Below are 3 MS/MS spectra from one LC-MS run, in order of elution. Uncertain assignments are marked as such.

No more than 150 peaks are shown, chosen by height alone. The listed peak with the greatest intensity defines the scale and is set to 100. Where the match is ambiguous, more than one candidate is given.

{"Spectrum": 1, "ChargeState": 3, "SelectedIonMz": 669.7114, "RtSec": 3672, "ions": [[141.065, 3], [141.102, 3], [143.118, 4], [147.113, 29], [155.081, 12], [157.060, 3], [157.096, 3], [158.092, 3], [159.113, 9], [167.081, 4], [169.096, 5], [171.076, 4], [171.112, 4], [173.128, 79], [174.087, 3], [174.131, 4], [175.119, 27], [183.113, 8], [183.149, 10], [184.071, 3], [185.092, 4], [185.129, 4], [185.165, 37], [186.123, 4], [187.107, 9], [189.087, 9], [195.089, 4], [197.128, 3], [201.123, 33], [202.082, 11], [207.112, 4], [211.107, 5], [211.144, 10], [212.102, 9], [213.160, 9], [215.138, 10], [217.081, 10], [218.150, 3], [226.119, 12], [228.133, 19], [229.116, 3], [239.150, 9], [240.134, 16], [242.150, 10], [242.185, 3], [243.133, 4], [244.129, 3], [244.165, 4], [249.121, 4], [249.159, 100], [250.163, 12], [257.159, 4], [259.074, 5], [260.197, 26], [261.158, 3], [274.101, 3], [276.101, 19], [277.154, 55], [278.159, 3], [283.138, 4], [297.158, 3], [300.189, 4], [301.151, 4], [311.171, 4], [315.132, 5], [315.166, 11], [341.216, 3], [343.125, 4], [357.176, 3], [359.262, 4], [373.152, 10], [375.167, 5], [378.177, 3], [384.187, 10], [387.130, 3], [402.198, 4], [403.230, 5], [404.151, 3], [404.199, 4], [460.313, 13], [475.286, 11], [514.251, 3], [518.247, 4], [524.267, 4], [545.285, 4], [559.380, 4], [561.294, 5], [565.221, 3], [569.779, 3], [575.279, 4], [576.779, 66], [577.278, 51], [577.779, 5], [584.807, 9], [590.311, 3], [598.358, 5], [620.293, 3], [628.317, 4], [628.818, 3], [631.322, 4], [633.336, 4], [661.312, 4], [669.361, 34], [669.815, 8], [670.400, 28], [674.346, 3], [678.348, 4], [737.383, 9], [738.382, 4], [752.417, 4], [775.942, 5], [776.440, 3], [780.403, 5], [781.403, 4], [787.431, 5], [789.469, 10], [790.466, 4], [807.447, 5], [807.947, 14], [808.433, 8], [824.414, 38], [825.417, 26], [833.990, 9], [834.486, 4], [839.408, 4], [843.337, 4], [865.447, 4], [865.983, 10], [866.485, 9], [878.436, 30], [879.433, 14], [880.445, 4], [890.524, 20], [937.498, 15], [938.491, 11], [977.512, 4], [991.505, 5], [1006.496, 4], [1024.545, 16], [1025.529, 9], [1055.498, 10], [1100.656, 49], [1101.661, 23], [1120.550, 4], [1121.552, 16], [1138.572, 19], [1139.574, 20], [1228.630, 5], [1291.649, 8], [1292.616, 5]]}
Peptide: YLVQM(ox)QKPLTTEVTVLK [very high]
Annotation: y1 at 147.11 | y2-H2O at 242.19 | a2 at 249.16 | a2+i at 250.16 | y2 at 260.20 | b2 at 277.15 | b2+i at 278.16 | internal-VTV at 300.19 | internal-LVQ at 341.22 | y3 at 359.26 | internal-VQM(ox) at 375.17 | y4 at 460.31 | y5 at 559.38 | y13²⁺ at 752.42 | y7 at 789.47 | y7+i at 790.47 | y14-H2O²⁺ at 807.45 | y14-NH3²⁺ at 807.95 | y15-CH4SO²⁺ at 833.99 | y15-CH4SO²⁺+i at 834.49 | y15²⁺ at 865.98 | y15²⁺+i at 866.49 | y8 at 890.52 | y10 at 1100.66 | y10+i at 1101.66

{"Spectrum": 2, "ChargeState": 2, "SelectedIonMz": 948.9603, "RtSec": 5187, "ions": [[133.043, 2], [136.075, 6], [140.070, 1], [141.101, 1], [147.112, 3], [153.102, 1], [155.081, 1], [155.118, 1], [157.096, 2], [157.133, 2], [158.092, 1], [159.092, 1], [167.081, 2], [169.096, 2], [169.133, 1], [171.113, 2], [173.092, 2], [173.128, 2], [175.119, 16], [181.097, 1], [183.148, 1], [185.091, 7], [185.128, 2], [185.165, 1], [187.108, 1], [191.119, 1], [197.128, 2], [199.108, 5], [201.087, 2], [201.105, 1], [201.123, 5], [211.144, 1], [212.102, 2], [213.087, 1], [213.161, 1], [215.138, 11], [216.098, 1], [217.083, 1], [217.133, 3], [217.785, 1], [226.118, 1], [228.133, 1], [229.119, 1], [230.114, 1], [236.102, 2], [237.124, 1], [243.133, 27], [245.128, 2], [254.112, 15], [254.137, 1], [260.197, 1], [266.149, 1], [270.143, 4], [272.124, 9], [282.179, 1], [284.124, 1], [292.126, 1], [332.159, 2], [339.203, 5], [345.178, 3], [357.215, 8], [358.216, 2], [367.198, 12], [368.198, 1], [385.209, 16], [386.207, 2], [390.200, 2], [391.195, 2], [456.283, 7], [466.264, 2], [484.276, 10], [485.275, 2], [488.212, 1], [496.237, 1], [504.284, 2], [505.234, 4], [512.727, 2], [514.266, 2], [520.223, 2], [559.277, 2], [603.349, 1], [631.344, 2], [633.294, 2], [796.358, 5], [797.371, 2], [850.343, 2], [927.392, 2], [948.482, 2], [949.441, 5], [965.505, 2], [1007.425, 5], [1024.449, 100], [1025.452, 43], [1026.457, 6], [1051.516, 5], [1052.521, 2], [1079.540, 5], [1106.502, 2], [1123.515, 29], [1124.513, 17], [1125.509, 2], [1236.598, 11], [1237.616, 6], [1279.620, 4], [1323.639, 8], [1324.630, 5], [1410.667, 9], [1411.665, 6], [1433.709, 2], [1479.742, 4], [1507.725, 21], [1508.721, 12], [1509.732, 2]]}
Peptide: LEFPSSIVPMYQNTDR [very high]
Annotation: imm. Y at 136.08 | internal-PS-CO at 157.10 | y1-NH3 at 158.09 | internal-PS-H2O at 167.08 | internal-VP-CO at 169.13 | internal-SI-CO at 173.13 | y1 at 175.12 | internal-PS at 185.09 | internal-IV-CO at 185.17 | internal-VP at 197.13 | internal-SI at 201.12 | internal-IV at 213.16 | a2 at 215.14 | internal-NT at 216.10 | internal-TD at 217.08 | internal-FP-CO at 217.13 | b2 at 243.13 | internal-FP at 245.13 | internal-PSS-H2O at 254.11 | internal-PSS at 272.12 | internal-YQ at 292.13 | internal-FPS at 332.16 | internal-PSSI at 385.21 | b3 at 390.20 | y3 at 391.20 | internal-PSSIV at 484.28 | internal-PSSIV+i at 485.28 | y4-NH3 at 488.21 | y4 at 505.23 | y8²⁺ at 512.73 | internal-PMYQ at 520.22 | y5 at 633.29 | y6 at 796.36 | y7 at 927.39 | y8-NH3 at 1007.43 | y8 at 1024.45 | y8+i at 1025.45 | y8+2i at 1026.46 | y9-NH3 at 1106.50 | y9 at 1123.52 | y9+i at 1124.51 | y9+2i at 1125.51 | y10 at 1236.60 | y11 at 1323.64 | y12 at 1410.67 | y12+i at 1411.67 | y13 at 1507.73 | y13+i at 1508.72 | y13+2i at 1509.73

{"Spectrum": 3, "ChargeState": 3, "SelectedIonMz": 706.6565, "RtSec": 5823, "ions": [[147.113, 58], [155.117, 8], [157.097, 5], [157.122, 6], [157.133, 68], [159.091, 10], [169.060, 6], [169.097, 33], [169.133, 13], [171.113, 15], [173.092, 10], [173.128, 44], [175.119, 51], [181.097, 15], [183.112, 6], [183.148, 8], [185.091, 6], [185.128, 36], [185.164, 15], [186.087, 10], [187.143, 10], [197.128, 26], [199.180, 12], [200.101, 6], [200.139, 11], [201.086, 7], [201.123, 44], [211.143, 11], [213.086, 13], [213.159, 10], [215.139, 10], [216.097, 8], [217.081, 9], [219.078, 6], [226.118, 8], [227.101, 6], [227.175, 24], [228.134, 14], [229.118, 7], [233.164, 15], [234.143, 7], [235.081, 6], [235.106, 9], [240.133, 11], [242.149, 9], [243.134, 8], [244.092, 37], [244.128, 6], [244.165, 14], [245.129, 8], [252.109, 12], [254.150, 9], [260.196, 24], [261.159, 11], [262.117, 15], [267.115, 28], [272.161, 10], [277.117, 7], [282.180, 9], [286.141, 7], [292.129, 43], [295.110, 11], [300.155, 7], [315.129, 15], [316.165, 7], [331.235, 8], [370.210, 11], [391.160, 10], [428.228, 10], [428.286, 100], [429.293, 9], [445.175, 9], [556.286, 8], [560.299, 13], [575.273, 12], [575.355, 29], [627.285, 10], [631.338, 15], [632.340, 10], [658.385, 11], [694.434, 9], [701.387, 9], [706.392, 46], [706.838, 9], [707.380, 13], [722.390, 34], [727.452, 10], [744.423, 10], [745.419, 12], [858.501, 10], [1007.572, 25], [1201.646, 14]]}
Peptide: ALFNEAMDDM(ox)ELM(ox)FPAIK [moderate] or ALFNEAM(ox)DDMELM(ox)FPAIK [very low]
The peaks do not settle the modification site.
Annotation (top candidate): y1 at 147.11 | a2 at 157.13 | b2 at 185.13 | y2 at 260.20 | internal-PAI at 282.18 | internal-NEA at 315.13 | internal-FPA at 316.17 | y3 at 331.24 | internal-FNE at 391.16 | b4-H2O at 428.23 | y4 at 428.29 | y4+i at 429.29 | y9²⁺ at 556.29 | b5 at 575.27 | y5 at 575.36 | y6 at 722.39

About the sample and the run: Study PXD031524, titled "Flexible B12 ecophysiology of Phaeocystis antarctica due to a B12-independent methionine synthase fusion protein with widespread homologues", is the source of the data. In terms of species, the sample is from Phaeocystis antarctica. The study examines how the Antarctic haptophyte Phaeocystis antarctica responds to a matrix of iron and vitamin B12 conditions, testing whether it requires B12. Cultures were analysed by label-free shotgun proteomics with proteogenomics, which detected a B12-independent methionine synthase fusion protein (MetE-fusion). Cleavage enzyme: trypsin. The mass spectrometer used for acquisition was Q Exactive.